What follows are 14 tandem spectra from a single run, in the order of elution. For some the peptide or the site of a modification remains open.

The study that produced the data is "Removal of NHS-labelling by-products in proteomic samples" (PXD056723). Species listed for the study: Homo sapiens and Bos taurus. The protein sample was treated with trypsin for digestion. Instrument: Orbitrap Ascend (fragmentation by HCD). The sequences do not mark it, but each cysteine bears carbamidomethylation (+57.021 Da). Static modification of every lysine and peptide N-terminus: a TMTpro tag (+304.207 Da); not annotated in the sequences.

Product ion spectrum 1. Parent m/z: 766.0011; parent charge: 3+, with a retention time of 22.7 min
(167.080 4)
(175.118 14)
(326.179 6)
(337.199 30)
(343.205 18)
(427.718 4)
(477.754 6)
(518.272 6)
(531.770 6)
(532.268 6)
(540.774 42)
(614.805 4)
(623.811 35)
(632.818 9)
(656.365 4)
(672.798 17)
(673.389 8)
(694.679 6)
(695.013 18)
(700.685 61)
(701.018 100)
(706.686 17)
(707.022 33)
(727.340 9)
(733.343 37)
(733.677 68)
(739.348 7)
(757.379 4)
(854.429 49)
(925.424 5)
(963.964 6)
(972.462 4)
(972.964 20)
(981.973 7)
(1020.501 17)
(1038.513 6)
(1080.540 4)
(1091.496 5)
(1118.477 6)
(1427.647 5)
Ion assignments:
y1 175.118
y3-NH3 326.179
b3 2+ 337.199
y3 343.205
y8 2+ 427.718
b6 2+ 477.754
b8-H3PO4 2+ 540.774
b3-NH3 656.365
b10-H3PO4 2+ 672.798
b3 673.389
p-H3PO4 3+ 733.343
p-H3PO4 3+ isotope 733.677
y7 757.379
y8 854.429
y10-H3PO4 1020.501
b8-H3PO4 1080.540
y10 1118.477
Top hit: RPDHSGGS(ph)PS(ph)PPTSEPAR 90%
Precursor mass error: -8.4 ppm; Explained intensity: 47%; From protein: Smad nuclear-interacting protein 1 (SNIP1, Q8TAD8)

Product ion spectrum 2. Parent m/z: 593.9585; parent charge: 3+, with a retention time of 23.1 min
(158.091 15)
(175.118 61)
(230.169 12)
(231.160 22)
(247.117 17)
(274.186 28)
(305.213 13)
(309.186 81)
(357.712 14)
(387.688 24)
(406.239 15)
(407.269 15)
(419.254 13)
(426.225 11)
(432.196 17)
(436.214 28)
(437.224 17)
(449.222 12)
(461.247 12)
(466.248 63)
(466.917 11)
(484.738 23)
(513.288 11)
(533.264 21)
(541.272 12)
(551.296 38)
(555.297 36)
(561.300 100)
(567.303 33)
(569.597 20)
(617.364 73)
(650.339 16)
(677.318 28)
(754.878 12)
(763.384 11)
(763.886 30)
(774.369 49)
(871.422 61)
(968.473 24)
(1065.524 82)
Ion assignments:
y1-NH3 158.091
y1 175.118
b1 2+ 231.160
y5 2+ 247.117
intact tag 305.213
b3-H3PO4 2+ 309.186
b4-H3PO4 2+ 357.712
y8 2+ 387.688
b5-H3PO4 2+ 406.239
y4 436.214
y10 2+ 484.738
y11 2+ 533.264
p-H3PO4 3+ 561.300
b3-H3PO4 617.364
y7 677.318
y8 774.369
y9 871.422
y10 968.473
y11 1065.524
Top hit: RSS(ph)PPPPPSGSSSR 95%
Precursor mass error: -5.6 ppm; Explained intensity: 64%; From protein: Zinc finger protein 318 (ZNF318, Q5VUA4)

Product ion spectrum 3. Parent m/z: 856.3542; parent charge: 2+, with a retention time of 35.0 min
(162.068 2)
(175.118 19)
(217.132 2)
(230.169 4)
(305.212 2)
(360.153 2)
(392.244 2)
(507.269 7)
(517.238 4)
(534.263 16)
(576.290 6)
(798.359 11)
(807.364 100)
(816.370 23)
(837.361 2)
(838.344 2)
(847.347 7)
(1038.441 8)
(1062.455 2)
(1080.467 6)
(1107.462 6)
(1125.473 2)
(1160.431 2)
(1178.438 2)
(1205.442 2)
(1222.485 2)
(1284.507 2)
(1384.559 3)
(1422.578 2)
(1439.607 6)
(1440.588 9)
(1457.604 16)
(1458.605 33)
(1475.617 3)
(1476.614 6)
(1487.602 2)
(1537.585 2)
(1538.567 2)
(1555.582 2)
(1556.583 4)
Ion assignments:
y1 175.118
intact tag 305.212
int. PFD 360.153
b1 392.244
b2 507.269
y4-NH3 517.238
y4 534.263
b3-H3PO4 576.290
p-H3PO4 2+ 807.364
y7 837.361
p-H2O 2+ 847.347
y10 1038.441
b9-H3PO4 1080.467
y11-H3PO4 1107.462
b9-H2O 1160.431
b9 1178.438
y11 1205.442
y12-H3PO4 1222.485
b11 1422.578
b12-H3PO4 1439.607
b12 1537.585
Top hit: SDS(ph)GGSSSEPFDR 98%
Precursor mass error: -7.0 ppm; Explained intensity: 61%; From protein: Protein PRRC2A (PRRC2A, P48634)

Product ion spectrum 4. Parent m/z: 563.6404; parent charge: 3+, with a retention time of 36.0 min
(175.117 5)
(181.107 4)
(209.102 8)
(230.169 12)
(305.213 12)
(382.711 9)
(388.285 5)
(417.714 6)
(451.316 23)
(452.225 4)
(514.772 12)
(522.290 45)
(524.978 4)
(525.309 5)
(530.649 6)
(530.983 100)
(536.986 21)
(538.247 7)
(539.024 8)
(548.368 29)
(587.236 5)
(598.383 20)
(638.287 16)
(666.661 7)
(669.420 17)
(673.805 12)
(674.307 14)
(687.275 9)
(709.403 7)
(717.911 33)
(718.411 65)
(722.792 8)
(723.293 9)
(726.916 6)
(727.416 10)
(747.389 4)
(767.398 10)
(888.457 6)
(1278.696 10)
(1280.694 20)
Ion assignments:
intact tag 305.213
b4 2+ 382.711
y1 451.316
b7-H3PO4 2+ 522.290
p-H3PO4 3+ 530.983
y2 548.368
b4-NH3 747.389
Top hit: SSERPLS(ph)PK 90%
Precursor mass error: -9.6 ppm; Explained intensity: 36%

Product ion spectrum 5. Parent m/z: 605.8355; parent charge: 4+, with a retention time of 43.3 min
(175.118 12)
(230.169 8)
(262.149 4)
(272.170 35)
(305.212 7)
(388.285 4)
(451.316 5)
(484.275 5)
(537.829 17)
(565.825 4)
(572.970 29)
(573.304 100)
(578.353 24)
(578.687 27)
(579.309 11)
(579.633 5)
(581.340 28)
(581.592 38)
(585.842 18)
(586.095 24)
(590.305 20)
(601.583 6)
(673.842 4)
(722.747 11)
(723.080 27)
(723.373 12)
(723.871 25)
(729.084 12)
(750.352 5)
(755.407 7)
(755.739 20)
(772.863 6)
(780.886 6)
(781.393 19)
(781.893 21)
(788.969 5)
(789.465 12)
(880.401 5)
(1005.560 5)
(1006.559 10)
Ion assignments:
y1 451.316
y6 2+ 537.829
y9 3+ 578.353
y9 3+ isotope 578.687
p-H3PO4 4+ 581.340
p-H3PO4 4+ isotope 581.592
b3-H3PO4 590.305
p-NH3 4+ 601.583
b6 2+ 673.842
y11-NH3 2+ 1006.559
Top hit: SES(ph)PKEPEQLRK 75%; else S(ph)ESPKEPEQLRK 15%
These differ only in where the modification sits.

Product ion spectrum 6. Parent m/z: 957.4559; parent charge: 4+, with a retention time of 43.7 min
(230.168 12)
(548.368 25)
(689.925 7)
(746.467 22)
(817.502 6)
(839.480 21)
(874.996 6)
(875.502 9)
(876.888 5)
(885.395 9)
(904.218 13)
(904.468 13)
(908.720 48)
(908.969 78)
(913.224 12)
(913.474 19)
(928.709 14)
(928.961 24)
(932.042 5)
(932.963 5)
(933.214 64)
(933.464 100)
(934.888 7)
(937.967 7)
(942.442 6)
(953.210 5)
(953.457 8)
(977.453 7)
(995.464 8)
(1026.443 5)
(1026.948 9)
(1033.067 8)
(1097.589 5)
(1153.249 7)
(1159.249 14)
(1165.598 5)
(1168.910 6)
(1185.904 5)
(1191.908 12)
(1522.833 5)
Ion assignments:
y2 548.368
y7 2+ 689.925
y4 746.467
y5 817.502
y10 2+ 839.480
y11 2+ 874.996
y11 2+ isotope 875.502
p-H3PO4 4+ 932.963
b6-NH3 1026.443
Top hit: QRGS(ph)ETGSETHES(ph)DLAPSDKEAPTPK 20%; else QRGS(ph)ETGS(ph)ETHESDLAPSDKEAPTPK 15%; else QRGSETGS(ph)ETHES(ph)DLAPSDKEAPTPK 15%; else QRGS(ph)ETGSET(ph)HESDLAPSDKEAPTPK 10%; else none of these 40%
These differ only in where the modification sits.

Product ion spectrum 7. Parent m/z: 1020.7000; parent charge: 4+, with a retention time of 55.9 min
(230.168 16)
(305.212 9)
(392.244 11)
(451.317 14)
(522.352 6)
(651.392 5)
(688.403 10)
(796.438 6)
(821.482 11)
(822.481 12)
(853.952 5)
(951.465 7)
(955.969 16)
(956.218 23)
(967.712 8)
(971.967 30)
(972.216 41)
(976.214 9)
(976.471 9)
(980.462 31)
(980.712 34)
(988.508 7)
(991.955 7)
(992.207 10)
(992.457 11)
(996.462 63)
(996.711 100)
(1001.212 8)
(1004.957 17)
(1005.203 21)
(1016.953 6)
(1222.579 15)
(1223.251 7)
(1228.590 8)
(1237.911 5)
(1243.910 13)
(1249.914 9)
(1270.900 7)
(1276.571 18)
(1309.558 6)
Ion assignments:
intact tag 305.212
y1 451.317
y2 522.352
y3 651.392
y6 2+ 688.403
y8 2+ 796.438
y9 2+ 853.952
Top hit: GLM(ox)AGGRPEGQYS(ph)EDEDT(ph)DTDEYKEAK 25%; else GLM(ox)AGGRPEGQY(ph)S(ph)EDEDTDTDEYKEAK 20%; else GLM(ox)AGGRPEGQY(ph)SEDEDT(ph)DTDEYKEAK 10%; else none of these 45%
These differ only in where the modification sits.

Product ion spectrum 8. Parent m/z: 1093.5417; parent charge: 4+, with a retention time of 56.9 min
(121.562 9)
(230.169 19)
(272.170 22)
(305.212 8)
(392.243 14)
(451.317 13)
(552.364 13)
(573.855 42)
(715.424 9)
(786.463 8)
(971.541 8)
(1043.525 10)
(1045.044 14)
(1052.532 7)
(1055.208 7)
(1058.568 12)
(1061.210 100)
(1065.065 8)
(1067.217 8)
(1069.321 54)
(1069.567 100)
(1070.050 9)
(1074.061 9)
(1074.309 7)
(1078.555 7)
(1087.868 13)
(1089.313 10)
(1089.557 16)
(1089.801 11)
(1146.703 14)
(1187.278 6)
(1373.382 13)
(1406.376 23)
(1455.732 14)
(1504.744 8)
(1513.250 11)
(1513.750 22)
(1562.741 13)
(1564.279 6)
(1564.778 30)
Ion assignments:
intact tag 305.212
b1 392.243
y1 451.317
y2 552.364
b6-H3PO4 2+ 573.855
y3 715.424
y4 786.463
y7 971.541
y15-NH3 2+ 1045.044
y8 1058.568
p-NH3 4+ 1089.313
p-NH3 4+ isotope 1089.557
p-NH3 4+ 2nd isotope 1089.801
b6-H3PO4 1146.703
y26 2+ 1564.279
Top hit: SPVGKS(ph)PPSTGSTYGSSQKEESAASGGAAYTK 90%
Precursor mass error: -24.0 ppm; Explained intensity: 27%; From protein: Thyroid hormone receptor-associated protein 3 (THRAP3, Q9Y2W1)

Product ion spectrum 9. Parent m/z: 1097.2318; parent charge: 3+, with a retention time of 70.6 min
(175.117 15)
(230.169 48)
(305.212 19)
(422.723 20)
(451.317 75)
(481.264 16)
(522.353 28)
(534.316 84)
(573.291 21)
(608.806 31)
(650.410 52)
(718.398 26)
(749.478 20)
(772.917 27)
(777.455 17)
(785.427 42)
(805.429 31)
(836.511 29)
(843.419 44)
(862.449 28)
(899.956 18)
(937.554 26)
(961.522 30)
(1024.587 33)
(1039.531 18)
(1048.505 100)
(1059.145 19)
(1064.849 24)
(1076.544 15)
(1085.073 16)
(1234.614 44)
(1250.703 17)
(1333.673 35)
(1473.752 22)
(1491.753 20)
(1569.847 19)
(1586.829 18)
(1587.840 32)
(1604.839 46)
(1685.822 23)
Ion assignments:
intact tag 305.212
y1 451.317
y2 522.353
b2 534.316
y3 650.410
b4 718.398
y4 749.478
b5 805.429
y5 836.511
y13 2+ 843.419
b6 862.449
y14 2+ 899.956
y6 937.554
b7 961.522
y7 1024.587
b8 1076.544
b10 1234.614
b11 1333.673
b13-H2O 1473.752
b13 1491.753
b14-H2O 1586.829
y13-H3PO4 1587.840
b14 1604.839
y13 1685.822
Top hit: TQPSSGVDSAVGTLPATS(ph)PQSTSVQAK 85%; else TQPSSGVDSAVGTLPAT(ph)SPQSTSVQAK 10%
These differ only in where the modification sits.
Precursor mass error: -0.0 ppm; Explained intensity: 64%; From protein: Treacle protein (TCOF1, Q13428)

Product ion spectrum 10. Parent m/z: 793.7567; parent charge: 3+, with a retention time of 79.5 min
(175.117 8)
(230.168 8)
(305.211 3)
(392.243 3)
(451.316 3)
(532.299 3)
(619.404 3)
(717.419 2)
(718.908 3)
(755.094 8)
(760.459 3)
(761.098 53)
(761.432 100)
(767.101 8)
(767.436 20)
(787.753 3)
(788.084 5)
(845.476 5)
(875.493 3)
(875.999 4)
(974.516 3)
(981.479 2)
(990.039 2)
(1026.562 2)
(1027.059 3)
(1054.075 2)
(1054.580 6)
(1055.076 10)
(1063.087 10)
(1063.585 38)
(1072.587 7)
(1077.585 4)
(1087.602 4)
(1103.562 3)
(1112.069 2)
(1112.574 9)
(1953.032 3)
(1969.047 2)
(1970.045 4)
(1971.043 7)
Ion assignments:
y1 175.117
intact tag 305.211
b1 392.243
b3-H3PO4 532.299
y7 717.419
b8-H3PO4 2+ 718.908
y11 2+ 760.459
p-H3PO4 3+ 761.098
p-H3PO4 3+ isotope 761.432
p-H2O 3+ 787.753
p-NH3 3+ 788.084
y8 845.476
y13 2+ 875.493
y13 2+ isotope 875.999
y9 974.516
b13-NH3 2+ 981.479
y10 1087.602
Top hit: SAS(ph)TEKLEQGTSALIR 90%
Precursor mass error: -9.3 ppm; Explained intensity: 56%; From protein: MAP7 domain-containing protein 3 (MAP7D3, Q8IWC1)

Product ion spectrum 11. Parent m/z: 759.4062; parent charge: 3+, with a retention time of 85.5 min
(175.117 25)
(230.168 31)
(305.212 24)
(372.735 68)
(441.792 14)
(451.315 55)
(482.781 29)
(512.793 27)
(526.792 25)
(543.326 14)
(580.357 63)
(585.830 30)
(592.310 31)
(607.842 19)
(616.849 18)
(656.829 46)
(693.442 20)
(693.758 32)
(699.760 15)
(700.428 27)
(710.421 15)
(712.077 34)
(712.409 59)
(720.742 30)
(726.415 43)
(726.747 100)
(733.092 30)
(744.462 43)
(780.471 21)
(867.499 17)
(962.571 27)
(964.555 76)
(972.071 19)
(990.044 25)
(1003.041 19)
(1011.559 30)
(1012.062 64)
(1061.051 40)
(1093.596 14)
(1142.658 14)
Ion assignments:
intact tag 305.212
b4-H3PO4 2+ 372.735
y1 451.315
y6 2+ 482.781
b6 2+ 526.792
b7-H3PO4 2+ 543.326
y2 580.357
b7 2+ 592.310
b8-H3PO4 2+ 607.842
b8 2+ 656.829
y3 693.442
p-H3PO4 3+ 726.747
b4-H3PO4 744.462
y4 780.471
y5 867.499
y6 964.555
y7 1093.596
Top hit: RITS(ph)PLMEPSSIEK 95%
Precursor mass error: -7.7 ppm; Explained intensity: 50%

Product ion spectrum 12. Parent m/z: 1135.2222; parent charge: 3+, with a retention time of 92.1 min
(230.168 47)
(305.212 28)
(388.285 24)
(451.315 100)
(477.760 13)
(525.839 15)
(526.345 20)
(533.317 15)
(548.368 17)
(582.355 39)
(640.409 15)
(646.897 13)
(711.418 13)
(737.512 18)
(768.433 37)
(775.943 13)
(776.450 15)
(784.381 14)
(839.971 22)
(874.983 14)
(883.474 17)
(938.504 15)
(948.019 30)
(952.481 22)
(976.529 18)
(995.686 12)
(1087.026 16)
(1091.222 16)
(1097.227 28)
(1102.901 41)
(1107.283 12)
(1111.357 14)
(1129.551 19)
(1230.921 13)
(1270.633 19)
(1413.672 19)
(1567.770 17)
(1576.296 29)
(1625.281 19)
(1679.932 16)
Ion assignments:
intact tag 305.212
y1 451.315
b4 2+ 525.839
y2 582.355
b6 2+ 646.897
b7 2+ 711.418
b1 737.512
y3 768.433
b8 2+ 775.943
b8 2+ isotope 776.450
b9 2+ 839.971
b11-H2O 2+ 938.504
y5-H3PO4 952.481
p-NH3 3+ 1129.551
Top hit: KIAELEEEQSQGSTTNS(ph)DWMK 65%; else KIAELEEEQS(ph)QGSTTNSDWMK 10%; else KIAELEEEQSQGS(ph)TTNSDWMK 10%
These differ only in where the modification sits.

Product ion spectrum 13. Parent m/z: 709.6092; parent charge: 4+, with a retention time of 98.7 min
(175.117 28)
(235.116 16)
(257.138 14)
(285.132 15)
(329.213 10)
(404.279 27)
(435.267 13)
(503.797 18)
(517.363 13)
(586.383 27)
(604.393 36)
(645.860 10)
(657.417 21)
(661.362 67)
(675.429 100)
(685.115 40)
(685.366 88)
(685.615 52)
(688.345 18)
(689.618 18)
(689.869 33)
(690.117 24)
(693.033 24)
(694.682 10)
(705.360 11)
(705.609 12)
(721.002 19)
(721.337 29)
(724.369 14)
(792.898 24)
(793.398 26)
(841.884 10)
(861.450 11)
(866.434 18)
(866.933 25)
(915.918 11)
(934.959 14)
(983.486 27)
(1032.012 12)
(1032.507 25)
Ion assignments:
y1 175.117
int. PH 235.116
int. HF-CO 257.138
int. HF 285.132
b1 404.279
y3 435.267
b7 2+ 503.797
b2 517.363
b3-H2O 586.383
b3 604.393
b9 2+ 645.860
b4-H2O 657.417
y5 661.362
b4 675.429
p-H3PO4 4+ 685.115
p-H3PO4 4+ isotope 685.366
p-H3PO4 4+ 2nd isotope 685.615
y17 3+ 721.002
y17 3+ isotope 721.337
y12-H3PO4 2+ 724.369
y13-H3PO4 2+ 792.898
y13-H3PO4 2+ isotope 793.398
y13 2+ 841.884
y14-H3PO4 2+ 866.434
y14-H3PO4 2+ isotope 866.933
y15-H3PO4 2+ 934.959
y16-H3PO4 2+ 983.486
y17-H3PO4 2+ 1032.012
y17-H3PO4 2+ isotope 1032.507
Top hit: VLSAPPHFHFGQTNRT(ph)PEFLR 85%; else VLSAPPHFHFGQT(ph)NRTPEFLR 15%
These differ only in where the modification sits.
Precursor mass error: -9.3 ppm; Explained intensity: 82%

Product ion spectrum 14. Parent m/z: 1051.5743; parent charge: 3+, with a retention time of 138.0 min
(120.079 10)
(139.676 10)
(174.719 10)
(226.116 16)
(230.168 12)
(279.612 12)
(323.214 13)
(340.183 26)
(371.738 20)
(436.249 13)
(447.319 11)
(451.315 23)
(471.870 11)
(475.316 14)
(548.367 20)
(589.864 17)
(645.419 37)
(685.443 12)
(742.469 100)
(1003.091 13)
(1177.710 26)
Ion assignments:
int. PGA 226.116
y3 2+ 323.214
int. PEL 340.183
y4 2+ 371.738
int. PGAPL 436.249
a2 447.319
y1 451.315
b2 475.316
y2 548.367
y3 645.419
b4 685.443
y4 742.469
y9 1177.710
Top hit: GIPLATGDTS(ph)PEPELLPGAPLPPPK 65%; else GIPLAT(ph)GDTSPEPELLPGAPLPPPK 15%; else GIPLATGDT(ph)SPEPELLPGAPLPPPK 10%
These differ only in where the modification sits.